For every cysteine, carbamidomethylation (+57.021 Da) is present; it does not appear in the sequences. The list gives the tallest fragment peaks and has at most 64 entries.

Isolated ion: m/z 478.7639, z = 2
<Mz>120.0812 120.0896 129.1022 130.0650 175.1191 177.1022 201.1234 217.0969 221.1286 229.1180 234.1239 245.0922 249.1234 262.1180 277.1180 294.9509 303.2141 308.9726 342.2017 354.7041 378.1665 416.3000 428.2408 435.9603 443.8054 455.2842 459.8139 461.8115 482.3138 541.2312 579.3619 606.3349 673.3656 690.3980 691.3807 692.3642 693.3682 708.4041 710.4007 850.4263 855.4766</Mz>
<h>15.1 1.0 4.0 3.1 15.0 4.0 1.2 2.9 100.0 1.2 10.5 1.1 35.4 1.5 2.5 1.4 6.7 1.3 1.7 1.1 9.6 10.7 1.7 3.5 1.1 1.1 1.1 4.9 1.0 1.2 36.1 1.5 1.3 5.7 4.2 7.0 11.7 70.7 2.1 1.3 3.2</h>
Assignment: TFEYLKR
Confidence: 99%
Modified residues: none; Molecular formula: C45H69N11O12; Explained intensity: 82%; Protein: VIP36-like protein (LMAN2L, Q9H0V9); Observed mass: 955.513 Da; Order taken from the database: none
Peak annotations:
* 175.1191 = y(1)
* 303.2141 = y(2)
* 416.3000 = y(3)
* 579.3619 = y(4)
* 708.4041 = y(5)
* 354.7041 = y(5)++
* 855.4766 = y(6)
* 428.2408 = y(6)++
* 249.1234 = b(2)
* 378.1665 = b(3)
* 541.2312 = b(4)
* 690.3980 = y(5)-H2O
* 691.3807 = y(5)-NH3
* 221.1286 = a(2)
* 277.1180 = FE internal
* 120.0812 = imm. F

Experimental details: Species of origin: Homo sapiens. Fragmentation used: HCD.